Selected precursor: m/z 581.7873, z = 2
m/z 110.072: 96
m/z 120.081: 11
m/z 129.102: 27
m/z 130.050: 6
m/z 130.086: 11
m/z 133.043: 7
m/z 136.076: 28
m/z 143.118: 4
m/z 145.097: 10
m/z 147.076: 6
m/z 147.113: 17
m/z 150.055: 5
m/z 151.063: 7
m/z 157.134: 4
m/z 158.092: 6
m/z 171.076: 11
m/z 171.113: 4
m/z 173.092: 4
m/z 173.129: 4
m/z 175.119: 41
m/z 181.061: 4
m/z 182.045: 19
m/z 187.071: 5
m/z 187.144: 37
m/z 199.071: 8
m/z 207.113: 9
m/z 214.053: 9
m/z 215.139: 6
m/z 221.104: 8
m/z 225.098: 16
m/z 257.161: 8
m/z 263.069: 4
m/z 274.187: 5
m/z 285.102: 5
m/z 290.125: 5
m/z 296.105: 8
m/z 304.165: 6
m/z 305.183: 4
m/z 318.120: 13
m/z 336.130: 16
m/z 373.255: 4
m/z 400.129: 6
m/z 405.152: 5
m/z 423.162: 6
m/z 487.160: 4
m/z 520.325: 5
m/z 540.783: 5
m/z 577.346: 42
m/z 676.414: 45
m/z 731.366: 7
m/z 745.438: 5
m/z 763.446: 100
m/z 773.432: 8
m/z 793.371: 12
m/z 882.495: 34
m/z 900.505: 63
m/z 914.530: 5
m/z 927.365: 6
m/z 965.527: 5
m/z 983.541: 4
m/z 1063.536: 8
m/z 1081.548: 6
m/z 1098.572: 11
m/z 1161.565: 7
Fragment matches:
  110.072 immonium H
  120.081 immonium F
  158.092 y1-17
  175.119 y1
  199.071 b2-64
  225.098 internal HS
  257.161 y2-17
  263.069 b2
  274.187 y2
  285.102 internal M(+15.99)H
  304.165 internal VGF
  336.130 b3-64
  373.255 y3
  400.129 b3
  423.162 b4-64
  487.160 b4
  520.325 y4
  577.346 y5
  676.414 y6
  745.438 y7-18
  763.446 y7
  882.495 y8-18
  900.505 y8
  983.541 y9-64
First choice: DM(+15.99)HSVGFVVR (confidence 99%)
Modified residues: oxidation on M2; Molecular formula: C50H79N15O15S; Monoisotopic mass: 1161.5601 Da; Precursor mass error: -0.0 ppm; Matched intensity: 59%; Backbone bonds with an ion: 8 of 9; Observed mass: 1161.560 Da; Order not fixed by the main ion series: D1-M2

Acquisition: Organisms in this study: Spodoptera frugiperda and Trichoplusia ni. Recorded for this sample: strain: Sf21; material: cells; extract: tryptic peptides, high pH reversed-phase prefractionated; method: MaxQuant Andromeda peak list, HCD FTMS. The digesting enzyme was trypsin. Multiply charged fragments may be listed at their singly charged m/z, since the data were charge-deconvoluted.